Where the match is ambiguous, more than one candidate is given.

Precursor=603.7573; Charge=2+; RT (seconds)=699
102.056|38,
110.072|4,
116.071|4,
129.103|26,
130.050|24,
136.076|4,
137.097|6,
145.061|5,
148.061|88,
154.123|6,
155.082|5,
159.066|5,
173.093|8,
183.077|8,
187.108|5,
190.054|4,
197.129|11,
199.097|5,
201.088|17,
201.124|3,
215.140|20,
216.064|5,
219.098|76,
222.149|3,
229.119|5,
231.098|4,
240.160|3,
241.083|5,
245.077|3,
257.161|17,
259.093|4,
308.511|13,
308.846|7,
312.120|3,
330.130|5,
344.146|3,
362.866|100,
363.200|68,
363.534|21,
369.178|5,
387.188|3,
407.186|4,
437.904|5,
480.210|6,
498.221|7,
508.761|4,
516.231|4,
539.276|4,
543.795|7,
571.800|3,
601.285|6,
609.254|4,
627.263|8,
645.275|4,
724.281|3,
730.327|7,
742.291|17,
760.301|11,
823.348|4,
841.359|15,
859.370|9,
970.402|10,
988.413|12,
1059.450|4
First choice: EEKEEDVEAE
How sure: 0.99
Modifications: none; Theoretical neutral mass: 1205.4936 Da; Backbone bonds with an ion: 8 of 9; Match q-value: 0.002; Observed mass: 1205.500 Da; Order not shown by the fragments: none
Identified fragments:
ion	m/z
y1	148.061
y2	219.098
b2	259.093
b3	387.188
b4	516.231
b5	645.275
b6	760.301
b7	859.370
b8	988.413
b9	1059.450
y1-18	130.050
y2-18	201.088
y3-18	330.130
b2-18	241.083
b3-18	369.178
b4-18	498.221
b5-18	627.263
b6-18	742.291
b7-18	841.359
b8-18	970.402
a1	102.056
a2	231.098
VE-28 internal	201.124
VE internal	229.119
ED internal	245.077
EDV internal	344.146

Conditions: Biological source: Mus musculus. The spectra come from peptides that were not subjected to protease digestion. The technique used to fragment the peptides was HCD.